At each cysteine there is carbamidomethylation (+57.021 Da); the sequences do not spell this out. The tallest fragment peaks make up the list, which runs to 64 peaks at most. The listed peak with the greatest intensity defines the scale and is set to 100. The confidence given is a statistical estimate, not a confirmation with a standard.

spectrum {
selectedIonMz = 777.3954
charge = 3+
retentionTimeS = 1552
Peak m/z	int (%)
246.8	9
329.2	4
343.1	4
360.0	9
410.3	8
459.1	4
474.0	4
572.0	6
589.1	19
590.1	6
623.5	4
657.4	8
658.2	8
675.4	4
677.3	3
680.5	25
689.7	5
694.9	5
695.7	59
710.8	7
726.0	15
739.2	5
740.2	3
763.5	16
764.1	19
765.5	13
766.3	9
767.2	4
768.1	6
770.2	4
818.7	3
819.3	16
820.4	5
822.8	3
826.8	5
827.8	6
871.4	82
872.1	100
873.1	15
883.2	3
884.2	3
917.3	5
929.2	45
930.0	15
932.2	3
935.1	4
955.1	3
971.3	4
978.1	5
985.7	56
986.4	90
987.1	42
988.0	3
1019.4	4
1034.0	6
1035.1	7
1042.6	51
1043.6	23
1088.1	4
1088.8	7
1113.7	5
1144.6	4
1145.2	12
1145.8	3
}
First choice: DMINDPVWNNDVFLPTVGKR [99%]
Mods: none
Monoisotopic mass: 2329.1525 Da
Error: +5.1 ppm
Explained intensity: 43%
Bond coverage: 9 of 19
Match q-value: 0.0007
Order taken from the database: D1-M2, I3-N4, V7-W8, N10-V12, P15-R20
Fragment annotation:
246.8 b2
360.0 y3 or b3
474.0 b4
589.1 b5
590.1 b5 13C
623.5 y11^2
657.4 y6
658.2 a6 or b11^2
680.5 y12^2
695.7 y18^3
770.2 y7
822.8 y14^2
871.4 y15^2
917.3 y8
929.2 y16^2
971.3 b8
985.7 b17^2 or y17^2
1042.6 y18^2

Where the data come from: Microbial isolates from water of two industrial radionuclide storage pools were cultured and identified by tandem mass spectrometry proteotyping (phylopeptidomics). Each isolate proteome was analysed to determine its taxonomy, with no experimental comparison between conditions. Cell pellets lysed in LDS buffer with bead-beating, short SDS-PAGE migration, in-gel trypsin digestion, nanoLC C18 gradient, LTQ-Orbitrap XL MS/MS. Digested with trypsin. Expect fragment mass errors of up to 0.5 m/z.